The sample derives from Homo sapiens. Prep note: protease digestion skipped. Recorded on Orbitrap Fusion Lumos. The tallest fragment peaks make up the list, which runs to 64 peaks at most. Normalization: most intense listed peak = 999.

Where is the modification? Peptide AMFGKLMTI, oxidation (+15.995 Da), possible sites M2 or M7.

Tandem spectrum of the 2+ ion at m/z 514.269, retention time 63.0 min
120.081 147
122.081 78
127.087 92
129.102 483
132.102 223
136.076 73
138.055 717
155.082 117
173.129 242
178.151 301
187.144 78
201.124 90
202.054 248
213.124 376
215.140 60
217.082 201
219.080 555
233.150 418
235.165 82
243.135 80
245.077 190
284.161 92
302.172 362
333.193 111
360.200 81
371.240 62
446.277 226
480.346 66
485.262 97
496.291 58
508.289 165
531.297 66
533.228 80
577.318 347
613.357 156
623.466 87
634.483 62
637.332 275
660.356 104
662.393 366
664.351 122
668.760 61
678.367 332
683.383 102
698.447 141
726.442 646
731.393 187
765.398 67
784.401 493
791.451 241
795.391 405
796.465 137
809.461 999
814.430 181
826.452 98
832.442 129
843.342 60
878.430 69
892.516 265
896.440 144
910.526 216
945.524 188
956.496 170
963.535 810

M2 carries the modification: AM[Oxidation]FGKLMTI. b2 at 219.080, y6 at 662.393 and y7 at 809.461 can be explained by M2 but not by M7.

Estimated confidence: 0.99
What each peak is: y1 at 132.102; y2 at 233.150; y6 at 662.393; y7 at 809.461; y8 at 956.496; b2 at 219.080; b6 at 664.351; b7 at 795.391; b8 at 896.440; y2-H2O at 215.140; y7-H2O at 791.451; b2-CH4SO at 155.082; b7-CH4SO at 731.393; b8-CH4SO at 832.442; b8-H2O at 878.430; internal-FGK at 333.193; internal-FGKL at 446.277; imm F at 120.081